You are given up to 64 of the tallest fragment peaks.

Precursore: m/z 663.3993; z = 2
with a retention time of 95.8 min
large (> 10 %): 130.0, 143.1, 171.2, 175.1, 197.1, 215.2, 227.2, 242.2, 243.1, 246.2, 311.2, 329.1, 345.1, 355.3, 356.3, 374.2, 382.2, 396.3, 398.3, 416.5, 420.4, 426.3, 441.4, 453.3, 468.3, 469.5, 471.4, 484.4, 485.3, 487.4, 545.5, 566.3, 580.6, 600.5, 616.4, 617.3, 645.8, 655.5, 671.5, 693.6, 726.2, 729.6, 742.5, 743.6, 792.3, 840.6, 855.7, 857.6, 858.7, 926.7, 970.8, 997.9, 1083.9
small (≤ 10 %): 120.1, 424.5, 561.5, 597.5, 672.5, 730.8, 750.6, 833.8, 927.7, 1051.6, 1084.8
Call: GLASAALAALLQAR - 0.99
Modified residues: none; Formula: C58H104N18O17; Theoretical neutral mass: 1324.7827 Da; Mass error: +1.0 ppm; Backbone bonds with an ion: 12 of 13; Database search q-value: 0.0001; Protein match: CTP synthase (pyrG, B7KUU9); Protein positions: 18-31; Measured neutral mass: 1324.784 Da
Ions assigned: 175.1 [y1] | 246.2 [y2] | 374.2 [y3] | 487.4 [y4] | 600.5 [y5] | 671.5 [y6] | 742.5 [y7] | 855.7 [y8] | 926.7 [y9] | 171.2 [b2] | 242.2 [b3] | 329.1 [b4] | 471.4 [b6] | 655.5 [b8] | 356.3 [y3-H2O] | 311.2 [b4-H2O] | 382.2 [b5-H2O] | 453.3 [b6-H2O] | 566.3 [b7-H2O] | 672.5 [y6 13C] | 743.6 [y7 13C] | 927.7 [y9 13C]

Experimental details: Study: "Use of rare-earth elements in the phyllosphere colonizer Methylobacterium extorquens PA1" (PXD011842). The sample was sourced from Methylorubrum extorquens PA1. Recorded for this sample: strain: PA1; material: bacterial cells. Peptides were generated by digestion with trypsin. Fragmentation by HCD; spectra measured on Orbitrap Fusion. Fragments were measured at unit resolution, so match them within 0.5 m/z.